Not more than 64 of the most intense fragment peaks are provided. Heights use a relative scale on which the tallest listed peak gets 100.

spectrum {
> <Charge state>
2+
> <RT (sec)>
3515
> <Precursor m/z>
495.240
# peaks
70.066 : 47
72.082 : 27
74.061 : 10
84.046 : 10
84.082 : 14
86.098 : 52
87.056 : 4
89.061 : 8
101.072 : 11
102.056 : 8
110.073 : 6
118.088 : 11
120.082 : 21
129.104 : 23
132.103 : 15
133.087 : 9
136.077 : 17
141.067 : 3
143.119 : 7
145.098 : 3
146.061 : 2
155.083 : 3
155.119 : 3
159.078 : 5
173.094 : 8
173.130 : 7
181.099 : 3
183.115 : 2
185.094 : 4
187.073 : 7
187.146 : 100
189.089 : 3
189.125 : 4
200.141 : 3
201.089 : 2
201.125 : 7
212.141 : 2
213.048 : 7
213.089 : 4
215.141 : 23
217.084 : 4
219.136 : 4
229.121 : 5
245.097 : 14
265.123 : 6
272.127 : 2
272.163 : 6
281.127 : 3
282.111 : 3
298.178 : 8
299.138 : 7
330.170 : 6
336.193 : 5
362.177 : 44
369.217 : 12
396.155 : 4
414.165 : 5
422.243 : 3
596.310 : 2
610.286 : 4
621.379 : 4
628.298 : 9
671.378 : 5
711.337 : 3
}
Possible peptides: {"TIDPSNPM[Oxidation]V": "99%"}
Modified residues: oxidation on M8 | Formula: C41H68N10O16S | Share of listed intensity explained: 60% | Bonds covered: 5 of 8 | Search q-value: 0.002 | Protein match: RNA polymerase-associated protein CTR9 homolog (CTR9, Q6PD62) | Organism: Homo sapiens | Observed mass: 988.465 Da | Residues the ladder does not order: T1-I2, P4-N6
Annotation:
ion	m/z
a(2)+	187.15
imm L/I	86.10
imm P	70.07
y(3)+	362.18
imm V	72.08
b(2)+	215.14
internal PM[Oxidation]	245.10
y(1)+	118.09
a(1)+	74.06
b(6)+	628.30
y(3)-CH4SO+	298.18
internal PSN	299.14
y(2)-CH4SO+	201.13
y(2)+	265.12
b(3)+	330.17
internal ID	229.12
internal DPSN	414.17
b(6)-H2O+	610.29
internal PS	185.09
internal DP	213.09
imm N	87.06
internal PSN-H2O	281.13
y(7)-CH4SO+	711.34
y(6)-CH4SO+	596.31

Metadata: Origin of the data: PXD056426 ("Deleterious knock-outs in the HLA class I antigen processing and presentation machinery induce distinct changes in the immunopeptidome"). Sample from Homo sapiens. Experimental condition: strain: HAP1; material: cultured cells; extract: HLA class I immunopeptides (W6/32 immunoprecipitation). The analysis was done without digesting the sample with a protease. Fragment spectra were generated by HCD and measured on Q Exactive HF.